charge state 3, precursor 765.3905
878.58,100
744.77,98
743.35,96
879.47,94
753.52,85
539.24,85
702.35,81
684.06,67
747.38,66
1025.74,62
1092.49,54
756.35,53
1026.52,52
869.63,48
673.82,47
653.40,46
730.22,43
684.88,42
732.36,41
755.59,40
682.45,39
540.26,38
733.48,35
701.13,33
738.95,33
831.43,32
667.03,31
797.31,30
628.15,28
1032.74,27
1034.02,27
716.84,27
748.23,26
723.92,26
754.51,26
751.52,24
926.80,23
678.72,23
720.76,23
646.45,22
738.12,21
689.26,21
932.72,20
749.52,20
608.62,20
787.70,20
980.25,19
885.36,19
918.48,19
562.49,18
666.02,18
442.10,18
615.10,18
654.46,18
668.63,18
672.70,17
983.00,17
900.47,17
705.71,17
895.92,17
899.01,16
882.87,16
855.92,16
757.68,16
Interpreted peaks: 442.10 [y4], 539.24 [y5], 702.35 [y6], 831.43 [y7], 918.48 [y8], 1025.74 [y18 2+], 900.47 [b8], 732.36 [b13 2+], 878.58 [b15 2+], 926.80 [y16 2+ or b16 2+], 540.26 [y5 isotope]
Potential peptides:
  MIPTKPMTVETFSEYPPLGR (firm, 99%)
Modifications: none | Molecular formula: C104H164N24O30S2 | Theoretical neutral mass: 2293.1487 Da | Precursor error: +0.4 ppm | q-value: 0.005 | Measured neutral mass: 2293.150 Da

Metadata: Derived from Ceratopteris richardii. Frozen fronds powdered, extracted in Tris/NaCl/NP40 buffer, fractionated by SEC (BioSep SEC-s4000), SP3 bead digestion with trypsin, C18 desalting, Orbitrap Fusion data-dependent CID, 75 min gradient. Sample conditions: run type: fraction series; material: frond extract; extract: native extract, size exclusion chromatography. Digestion was done with trypsin. Instrument | Orbitrap Fusion. MS2 resolution: low (0.5 m/z tolerance).